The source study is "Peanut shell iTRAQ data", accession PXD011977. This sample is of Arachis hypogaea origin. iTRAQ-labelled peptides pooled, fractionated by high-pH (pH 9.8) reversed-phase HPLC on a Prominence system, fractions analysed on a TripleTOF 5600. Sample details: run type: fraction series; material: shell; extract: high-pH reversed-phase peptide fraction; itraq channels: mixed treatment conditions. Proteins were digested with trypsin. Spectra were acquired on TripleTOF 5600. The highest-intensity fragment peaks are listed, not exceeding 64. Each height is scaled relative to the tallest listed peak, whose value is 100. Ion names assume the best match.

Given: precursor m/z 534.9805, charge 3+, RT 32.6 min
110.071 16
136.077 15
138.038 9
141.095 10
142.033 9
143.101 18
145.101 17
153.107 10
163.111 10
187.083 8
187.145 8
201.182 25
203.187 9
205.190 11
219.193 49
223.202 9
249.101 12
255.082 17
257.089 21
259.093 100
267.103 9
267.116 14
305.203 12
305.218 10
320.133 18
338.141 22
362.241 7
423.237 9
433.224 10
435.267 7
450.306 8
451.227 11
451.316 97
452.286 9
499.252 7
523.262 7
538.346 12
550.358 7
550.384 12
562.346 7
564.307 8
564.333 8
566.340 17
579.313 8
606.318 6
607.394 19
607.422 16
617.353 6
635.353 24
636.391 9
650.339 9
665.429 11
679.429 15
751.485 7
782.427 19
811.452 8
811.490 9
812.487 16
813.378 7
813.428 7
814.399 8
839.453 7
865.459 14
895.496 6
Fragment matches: 451.32 = y1 +K(+304.21), 550.38 = y2 +V, 607.39 = y3 +G, 267.10 = b2 +EH, 338.14 = b3 +A, 451.23 = b4 +L, 564.31 = b5 +L, 635.35 = b6 +A, 782.43 = b7 +F, 249.10 = b2-H2O, 320.13 = b3-H2O, 433.22 = b4-H2O, 617.35 = b6-H2O, 865.46 = b8-H2O, 423.24 = a4, 435.27 = internal HALL, 110.07 = imm. H
Match: EHALLAFTLGVK(+304.21)
Reliability: very high, 99%
Formula: C68[13C]7H123N18[15N]O19
Monoisotopic mass: 1601.9448 Da
Explained intensity: 33%
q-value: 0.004
Neutral mass: 1601.920 Da
Order not fixed by the main ion series: E1-H2, T8-L9